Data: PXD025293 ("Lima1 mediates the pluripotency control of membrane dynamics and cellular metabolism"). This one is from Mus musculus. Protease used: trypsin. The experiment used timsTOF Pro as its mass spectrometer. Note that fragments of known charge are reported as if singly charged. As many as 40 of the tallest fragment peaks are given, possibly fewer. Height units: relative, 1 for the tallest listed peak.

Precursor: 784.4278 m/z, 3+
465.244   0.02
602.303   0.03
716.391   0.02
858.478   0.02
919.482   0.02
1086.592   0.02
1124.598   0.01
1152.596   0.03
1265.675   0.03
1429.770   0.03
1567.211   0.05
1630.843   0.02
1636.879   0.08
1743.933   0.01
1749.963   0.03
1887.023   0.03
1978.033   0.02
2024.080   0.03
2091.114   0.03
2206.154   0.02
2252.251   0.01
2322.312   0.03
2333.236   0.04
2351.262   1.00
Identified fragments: y(7) = 858.478 | y(9) = 1086.592 | y(14) = 1636.879 | y(15) = 1749.963 | y(16) = 1887.023 | y(17) = 2024.080 | b(4) = 465.244 | b(5) = 602.303 | b(10) = 1152.596 | b(11) = 1265.675 | b(14) = 1630.843 | b(15) = 1743.933 | b(17) = 1978.033 | b(18) = 2091.114 | a(10) = 1124.598 | precursor = 2351.262
Ranking:
1. [Acetyl]-SVVHHLPPGWLLDHLSFINK - 0.99
PTMs: acetylation on the N-terminus | Elemental formula: C112H167N29O27 | Precursor error: +1.3 ppm | Bond coverage: 11 of 19 | Taxon: Mus musculus